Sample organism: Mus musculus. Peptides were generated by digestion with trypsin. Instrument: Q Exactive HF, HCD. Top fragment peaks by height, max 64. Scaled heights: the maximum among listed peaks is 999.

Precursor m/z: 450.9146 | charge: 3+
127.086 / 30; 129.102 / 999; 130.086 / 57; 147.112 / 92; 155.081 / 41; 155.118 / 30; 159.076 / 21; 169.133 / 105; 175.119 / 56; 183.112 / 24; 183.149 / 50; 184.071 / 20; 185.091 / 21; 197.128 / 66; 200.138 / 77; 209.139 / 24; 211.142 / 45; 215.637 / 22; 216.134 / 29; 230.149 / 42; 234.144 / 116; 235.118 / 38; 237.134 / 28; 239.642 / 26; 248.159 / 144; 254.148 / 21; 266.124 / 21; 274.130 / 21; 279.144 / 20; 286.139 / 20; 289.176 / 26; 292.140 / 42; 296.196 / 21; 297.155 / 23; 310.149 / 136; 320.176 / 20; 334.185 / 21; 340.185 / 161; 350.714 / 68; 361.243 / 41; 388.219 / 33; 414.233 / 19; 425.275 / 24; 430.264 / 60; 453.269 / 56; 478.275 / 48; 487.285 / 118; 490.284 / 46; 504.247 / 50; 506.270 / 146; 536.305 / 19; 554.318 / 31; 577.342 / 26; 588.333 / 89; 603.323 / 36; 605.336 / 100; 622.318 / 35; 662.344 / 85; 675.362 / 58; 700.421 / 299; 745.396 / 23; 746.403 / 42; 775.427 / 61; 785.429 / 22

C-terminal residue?
Lysine (K)

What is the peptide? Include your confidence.
ATHPVVASTGPVSK, confident

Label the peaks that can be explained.
129.102 y1-H2O, 130.086 y1-NH3, 147.112 y1, 155.081 b2-H2O, 215.637 y4++, 216.134 y2-H2O, 234.144 y2, 254.148 int. GPV, 292.140 b3-H2O, 296.196 int. PVV, 310.149 b3, 334.185 int. HPV, 414.233 y9-H2O++, 430.264 y4, 478.275 a5, 487.285 y5, 506.270 b5, 577.342 a6, 588.333 y6, 605.336 b6, 675.362 y7, 745.396 b8-H2O, 746.403 y8

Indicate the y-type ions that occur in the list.
y1, y2, y4, y5, y6, y7 and y8.

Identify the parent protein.
Ubiquitin carboxyl-terminal hydrolase 36 (Usp36, B1AQJ2), residues 720 to 733.